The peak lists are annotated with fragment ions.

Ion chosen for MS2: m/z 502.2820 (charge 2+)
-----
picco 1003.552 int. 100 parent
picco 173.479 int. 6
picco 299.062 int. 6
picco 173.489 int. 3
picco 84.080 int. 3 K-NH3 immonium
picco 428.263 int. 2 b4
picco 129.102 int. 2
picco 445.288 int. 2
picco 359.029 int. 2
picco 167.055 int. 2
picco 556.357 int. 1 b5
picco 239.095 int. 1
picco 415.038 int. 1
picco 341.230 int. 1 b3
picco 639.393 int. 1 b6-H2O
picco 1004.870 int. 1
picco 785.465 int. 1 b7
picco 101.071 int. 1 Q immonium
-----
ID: RLASKTQEA
Certainty: probable, 90%
Alternatives: none
Modifications: none
Chemical formula: C41H74N14O15
Theoretical neutral mass: 1002.5458 Da
Mass error: +3.6 ppm
Protein match: Angiomotin-like protein 2 (AMOTL2, Q9Y2J4)
Observed mass: 1002.549 Da
Stretches of unproven order: R1-A3, T6-Q7, E8-A9

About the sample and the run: Sample species: Homo sapiens. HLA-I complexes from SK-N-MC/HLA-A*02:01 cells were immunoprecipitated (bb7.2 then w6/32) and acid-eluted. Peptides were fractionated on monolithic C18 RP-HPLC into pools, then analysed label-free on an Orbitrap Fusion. Protease treatment was omitted before the peptides were measured. The measurements were made on Orbitrap Fusion.